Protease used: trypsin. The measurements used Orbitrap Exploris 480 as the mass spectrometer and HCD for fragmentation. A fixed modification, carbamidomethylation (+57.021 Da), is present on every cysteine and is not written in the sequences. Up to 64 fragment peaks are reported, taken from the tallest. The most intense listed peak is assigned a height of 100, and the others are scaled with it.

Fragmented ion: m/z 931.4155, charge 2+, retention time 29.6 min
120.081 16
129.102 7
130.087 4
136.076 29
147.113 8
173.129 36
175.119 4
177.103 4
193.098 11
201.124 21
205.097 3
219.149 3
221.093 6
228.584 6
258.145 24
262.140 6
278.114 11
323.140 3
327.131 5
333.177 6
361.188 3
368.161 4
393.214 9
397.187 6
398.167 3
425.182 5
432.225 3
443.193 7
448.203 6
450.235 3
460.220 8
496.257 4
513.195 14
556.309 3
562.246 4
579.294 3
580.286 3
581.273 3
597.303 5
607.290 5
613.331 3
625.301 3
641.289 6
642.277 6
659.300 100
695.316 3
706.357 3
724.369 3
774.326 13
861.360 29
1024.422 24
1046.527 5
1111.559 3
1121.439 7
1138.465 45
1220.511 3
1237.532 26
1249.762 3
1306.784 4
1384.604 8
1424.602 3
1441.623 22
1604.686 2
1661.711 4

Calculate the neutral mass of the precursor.
Mass (neutral) 1860.816 Da, computed as (m/z − 1.00728) × 2.

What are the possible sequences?
SLGYGFVNYSDPNDADK [0.99]

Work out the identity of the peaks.
659.300 (y6); 1138.465 (y10); 173.129 (a2); 136.076 (imm. Y); 861.360 (y8); 1237.532 (y11); 258.145 (b3); 1024.422 (y9); 1441.623 (y13); 201.124 (b2); 120.081 (imm. F); 513.195 (int(PNDAD)); 774.326 (y7); 278.114 (int(NY)); 193.098 (int(GY-CO)); 1384.604 (y12); 147.113 (y1); 460.220 (b5-H2O); 129.102 (y1-H2O); 1121.439 (y10-NH3); 333.177 (y3); 262.140 (y2); 641.289 (y6-H2O); 642.277 (y6-NH3); 221.093 (int(GY)); 448.203 (y4); 425.182 (int(GYGF)); 327.131 (int(DPN)); 607.290 (b6-H2O); 597.303 (a6); 177.103 (int(GF-CO)); 130.087 (y1-NH3); 1661.711 (y15); 368.161 (int(YGF)); 562.246 (y5); 205.097 (int(GF)); 625.301 (b6); 361.188 (int(FVN)); 706.357 (b7-H2O); 1424.602 (y13-NH3); 1220.511 (y11-NH3); 724.369 (b7); 398.167 (int(PNDA)); 1604.686 (y14)

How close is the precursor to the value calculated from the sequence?
Calculated m/z 931.4156 implies an error of -0.1 ppm.